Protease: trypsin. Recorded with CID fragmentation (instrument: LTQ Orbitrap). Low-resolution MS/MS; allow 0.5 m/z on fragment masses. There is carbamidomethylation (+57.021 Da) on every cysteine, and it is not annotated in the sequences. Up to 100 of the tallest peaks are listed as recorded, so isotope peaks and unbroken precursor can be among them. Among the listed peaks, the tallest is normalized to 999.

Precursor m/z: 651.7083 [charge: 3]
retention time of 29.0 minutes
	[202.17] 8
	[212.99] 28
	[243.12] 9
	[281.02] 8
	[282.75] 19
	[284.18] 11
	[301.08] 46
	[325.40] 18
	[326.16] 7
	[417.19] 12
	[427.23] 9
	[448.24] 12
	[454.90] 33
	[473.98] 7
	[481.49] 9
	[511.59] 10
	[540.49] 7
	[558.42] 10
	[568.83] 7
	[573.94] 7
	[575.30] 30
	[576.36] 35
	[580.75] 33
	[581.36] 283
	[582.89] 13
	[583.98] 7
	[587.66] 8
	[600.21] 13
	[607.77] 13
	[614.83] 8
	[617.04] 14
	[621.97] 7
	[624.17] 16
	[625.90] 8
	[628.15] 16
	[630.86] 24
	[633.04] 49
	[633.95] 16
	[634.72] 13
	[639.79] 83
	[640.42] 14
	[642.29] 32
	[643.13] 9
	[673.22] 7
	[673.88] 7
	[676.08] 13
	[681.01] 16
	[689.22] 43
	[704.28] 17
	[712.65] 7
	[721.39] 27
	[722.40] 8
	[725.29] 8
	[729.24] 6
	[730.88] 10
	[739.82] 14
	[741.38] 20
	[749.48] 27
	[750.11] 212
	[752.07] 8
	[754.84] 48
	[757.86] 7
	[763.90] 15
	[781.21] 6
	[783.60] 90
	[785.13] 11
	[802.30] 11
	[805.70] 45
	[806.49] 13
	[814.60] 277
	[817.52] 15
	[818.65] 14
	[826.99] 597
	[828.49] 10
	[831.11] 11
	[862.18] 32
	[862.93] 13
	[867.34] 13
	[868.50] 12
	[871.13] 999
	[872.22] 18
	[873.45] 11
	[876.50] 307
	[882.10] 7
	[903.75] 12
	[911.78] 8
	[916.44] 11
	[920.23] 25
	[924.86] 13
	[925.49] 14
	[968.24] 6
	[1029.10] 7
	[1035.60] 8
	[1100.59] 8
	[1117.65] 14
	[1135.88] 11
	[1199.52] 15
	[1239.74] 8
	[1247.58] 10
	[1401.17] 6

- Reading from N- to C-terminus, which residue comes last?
  Lysine [K].

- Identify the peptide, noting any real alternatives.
  LVIEGNKPLNGEITISGAK (near certain, 99%)

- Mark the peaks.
  * 212.99 = b2
* 454.90 = b4
* 576.36 = y6
* 581.36 = y17^3+
* 633.04 = b12^2+
* 721.39 = y14^2+
* 750.11 = y15^2+
* 814.60 = y16^2+
* 871.13 = y17^2+
* 920.23 = y18^2+

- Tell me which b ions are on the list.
  b2, b4 and b12.